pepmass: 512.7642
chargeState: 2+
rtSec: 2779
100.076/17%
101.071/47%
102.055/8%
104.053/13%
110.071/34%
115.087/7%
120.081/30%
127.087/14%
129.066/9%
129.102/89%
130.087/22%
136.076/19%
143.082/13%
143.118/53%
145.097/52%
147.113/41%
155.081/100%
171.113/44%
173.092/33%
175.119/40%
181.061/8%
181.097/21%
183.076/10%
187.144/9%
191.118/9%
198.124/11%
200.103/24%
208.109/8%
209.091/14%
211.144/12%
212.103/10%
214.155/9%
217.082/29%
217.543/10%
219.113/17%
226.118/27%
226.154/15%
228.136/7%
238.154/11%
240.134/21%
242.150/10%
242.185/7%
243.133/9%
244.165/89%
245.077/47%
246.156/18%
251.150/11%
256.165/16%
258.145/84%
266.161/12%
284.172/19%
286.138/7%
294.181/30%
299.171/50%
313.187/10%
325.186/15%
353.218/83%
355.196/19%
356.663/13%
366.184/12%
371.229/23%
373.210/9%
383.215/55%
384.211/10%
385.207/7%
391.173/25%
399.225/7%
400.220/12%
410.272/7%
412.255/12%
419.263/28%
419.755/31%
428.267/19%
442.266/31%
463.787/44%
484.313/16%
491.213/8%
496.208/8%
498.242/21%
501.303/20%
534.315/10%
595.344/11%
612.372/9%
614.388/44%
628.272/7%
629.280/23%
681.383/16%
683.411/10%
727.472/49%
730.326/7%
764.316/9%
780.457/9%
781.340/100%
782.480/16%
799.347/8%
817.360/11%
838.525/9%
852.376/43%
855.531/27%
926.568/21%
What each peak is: 147.113 y1 +K, 284.172 y2 +H, 534.315 y4 +HI, 681.383 y5 +F, 780.457 y6 +V, 245.077 b2 +DE, 491.213 b4 +VF, 628.272 b5 +H, 129.102 y1-H2O, 130.087 y1-NH3, 266.161 y2-H2O, 217.082 a2, 102.055 imm. E, 110.071 imm. H, 120.081 imm. F
Ranked matches: {"DEVFHIHK": "90%"}
Modifications: none | Monoisotopic mass: 1023.5138 Da | Intensity explained: 16% | Bonds covered: 6 of 7 | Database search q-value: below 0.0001 | Observed mass: 1023.514 Da
Probably co-isolated: VAQILKEPK [z=2] - 171.113 b2, 244.165 y2, 299.171 b3, 373.210 y3, 412.255 b4, 501.303 y4, 614.388 y5, 727.472 y6, 782.480 b7, 855.531 y7, 926.568 y8

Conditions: The sample was obtained from Homo sapiens. Recorded for this sample: material: brain tissue; clinical group: idiopathic Parkinson's disease. Peptides were generated by digestion with trypsin. Tandem mass spectra were obtained on Q Exactive HF by means of HCD fragmentation.